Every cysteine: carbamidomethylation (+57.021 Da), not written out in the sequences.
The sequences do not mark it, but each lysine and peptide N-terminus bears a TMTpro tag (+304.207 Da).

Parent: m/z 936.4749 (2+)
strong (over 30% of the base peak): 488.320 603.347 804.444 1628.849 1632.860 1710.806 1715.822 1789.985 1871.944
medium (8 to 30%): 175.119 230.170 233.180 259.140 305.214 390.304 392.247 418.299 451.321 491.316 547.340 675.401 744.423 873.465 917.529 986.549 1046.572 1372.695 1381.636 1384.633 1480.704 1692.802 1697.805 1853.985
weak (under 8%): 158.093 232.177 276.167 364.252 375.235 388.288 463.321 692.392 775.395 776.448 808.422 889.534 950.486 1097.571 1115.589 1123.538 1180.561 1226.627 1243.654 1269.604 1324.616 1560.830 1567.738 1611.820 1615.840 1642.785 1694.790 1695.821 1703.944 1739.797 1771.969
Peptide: SVGGSGGGSFGDN[Deamidated]LVTR, probability 0.99
PTMs: deamidation on N13; Elemental formula: C72[13C]7H127N21[15N]2O29; From protein: Prelamin-A/C (LMNA, P02545); Protein positions: 628-644; Measured neutral mass: 1870.935 Da
Ion assignments: 158.093 = y1-17; 175.119 = y1; 259.140 = y2-17; 276.167 = y2; 305.214 = tag ion; 364.252 = a1; 375.235 = y3; 392.247 = b1; 463.321 = a2; 488.320 = y4; 491.316 = b2; 603.347 = y5; 692.392 = b5; 775.395 = y7; 950.486 = b9; 1123.538 = y11; 1180.561 = y12; 1269.604 = b12; 1324.616 = y14; 1381.636 = y15; 1384.633 = b13; 1480.704 = y16; 1871.944 = precursor

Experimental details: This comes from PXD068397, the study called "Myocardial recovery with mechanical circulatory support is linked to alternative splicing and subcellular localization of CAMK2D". Sample source (organism): Homo sapiens. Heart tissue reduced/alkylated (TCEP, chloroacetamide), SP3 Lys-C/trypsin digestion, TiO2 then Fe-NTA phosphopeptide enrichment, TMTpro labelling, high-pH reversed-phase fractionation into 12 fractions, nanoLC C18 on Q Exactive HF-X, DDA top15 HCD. The proteins underwent trypsin digestion. Mass spectrometer: Q Exactive HF-X. The software merged each recognised isotope cluster into one peak at charge 1.